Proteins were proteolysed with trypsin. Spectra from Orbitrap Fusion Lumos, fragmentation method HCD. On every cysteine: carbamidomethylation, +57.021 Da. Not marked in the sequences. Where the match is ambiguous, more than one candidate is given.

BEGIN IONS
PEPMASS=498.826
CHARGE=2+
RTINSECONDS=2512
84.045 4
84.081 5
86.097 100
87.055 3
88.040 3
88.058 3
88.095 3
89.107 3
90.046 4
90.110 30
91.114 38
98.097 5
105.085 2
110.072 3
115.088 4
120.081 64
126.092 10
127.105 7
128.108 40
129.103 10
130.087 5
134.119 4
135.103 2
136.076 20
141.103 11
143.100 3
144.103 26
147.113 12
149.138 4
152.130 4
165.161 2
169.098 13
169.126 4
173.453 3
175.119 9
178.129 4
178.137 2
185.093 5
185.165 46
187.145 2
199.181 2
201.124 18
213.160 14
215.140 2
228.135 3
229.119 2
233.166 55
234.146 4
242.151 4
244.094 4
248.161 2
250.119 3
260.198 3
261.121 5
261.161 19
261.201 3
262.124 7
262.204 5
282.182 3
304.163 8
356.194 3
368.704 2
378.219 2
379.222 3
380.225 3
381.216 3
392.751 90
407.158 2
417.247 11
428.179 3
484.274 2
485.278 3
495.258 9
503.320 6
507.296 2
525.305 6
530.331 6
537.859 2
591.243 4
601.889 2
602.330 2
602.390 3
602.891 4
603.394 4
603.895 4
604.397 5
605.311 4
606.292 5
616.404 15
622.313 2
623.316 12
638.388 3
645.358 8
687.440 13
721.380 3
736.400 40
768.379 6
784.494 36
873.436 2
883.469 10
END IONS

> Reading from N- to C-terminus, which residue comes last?
The residue is lysine (K).

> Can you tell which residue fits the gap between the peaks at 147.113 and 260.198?
The step is 113.085; leucine or isoleucine (L/I) has residue mass 113.084 and matches it.

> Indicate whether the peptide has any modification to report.
No reportable modification.

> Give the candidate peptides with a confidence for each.
IVPALTAALK
Confidence in the match: 99%
Runners-up: n/a

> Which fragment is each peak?
ion	m/z
imm(K-NH3)	84.08
imm(L/I)	86.10
y1-H2O	129.10
y1-NH3	130.09
y1	147.11
a2	185.17
b2	213.16
y2	260.20
int PAL	282.18
y8^2	392.75
y5	503.32
int PALTAA	525.31
y6	616.40
y7	687.44
y8	784.49